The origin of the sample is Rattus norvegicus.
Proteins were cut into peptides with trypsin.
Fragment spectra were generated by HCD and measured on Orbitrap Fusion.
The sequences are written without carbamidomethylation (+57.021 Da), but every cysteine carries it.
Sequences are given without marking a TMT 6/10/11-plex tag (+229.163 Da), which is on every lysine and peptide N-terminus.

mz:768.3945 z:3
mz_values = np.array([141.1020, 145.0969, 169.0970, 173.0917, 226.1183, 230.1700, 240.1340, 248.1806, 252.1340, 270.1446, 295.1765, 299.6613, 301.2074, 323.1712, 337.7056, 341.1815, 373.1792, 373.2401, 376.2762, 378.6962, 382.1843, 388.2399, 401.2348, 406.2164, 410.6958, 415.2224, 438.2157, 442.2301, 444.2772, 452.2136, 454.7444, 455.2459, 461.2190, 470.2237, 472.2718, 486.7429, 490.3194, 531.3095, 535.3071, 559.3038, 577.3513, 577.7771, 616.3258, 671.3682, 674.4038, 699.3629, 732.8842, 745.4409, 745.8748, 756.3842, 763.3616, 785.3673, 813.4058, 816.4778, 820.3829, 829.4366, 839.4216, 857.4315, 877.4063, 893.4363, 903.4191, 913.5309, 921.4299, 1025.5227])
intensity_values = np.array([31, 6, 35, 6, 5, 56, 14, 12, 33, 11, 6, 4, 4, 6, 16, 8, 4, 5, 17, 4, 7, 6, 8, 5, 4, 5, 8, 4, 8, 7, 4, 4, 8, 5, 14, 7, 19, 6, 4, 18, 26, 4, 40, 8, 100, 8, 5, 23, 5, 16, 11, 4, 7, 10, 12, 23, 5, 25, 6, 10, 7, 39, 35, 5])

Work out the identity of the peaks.
  376.2762 y1 +K
  490.3194 y2 +N
  577.3513 y3 +S
  674.4038 y4 +P
  337.7056 y4++
  745.4409 y5 +A
  816.4778 y6 +A
  913.5309 y7 +P
  401.2348 b2 +GN
  472.2718 b3 +A
  559.3038 b4 +S
  616.3258 b5 +G
  763.3616 b6 +M[Oxidation]
  820.3829 b7 +G
  921.4299 b8 +T
  455.2459 b3-NH3
  699.3629 b6-CH4SO
  756.3842 b7-CH4SO
  857.4315 b8-CH4SO
  903.4191 b8-H2O
  1025.5227 b10-CH4SO
  373.2401 a2
  444.2772 a3
  531.3095 a4
  893.4363 a8
  141.1020 int. PA-CO
  145.0969 int. AT-CO
  169.0970 int. PA
  173.0917 int. AT
  240.1340 int. PAA
  252.1340 int. TPA-H2O
  270.1446 int. TPA
  341.1815 int. PATA
  470.2237 int. PATAE
  230.1700 tag ion

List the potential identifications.
* GNASGM[Oxidation]GTPATAEPAAPSNK (prob. 99%)

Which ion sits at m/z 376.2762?
You are looking at y1 at m/z 376.2762, which corresponds to the last residue (K), charge 1+.

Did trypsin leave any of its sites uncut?
Zero missed sites.

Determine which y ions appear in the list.
y1, y2, y3, y4, y5, y6 and y7.

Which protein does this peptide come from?
Tyrosine-protein kinase (Q2PYT3), residues 857 to 876; the same sequence is also encoded elsewhere (other genes: 1).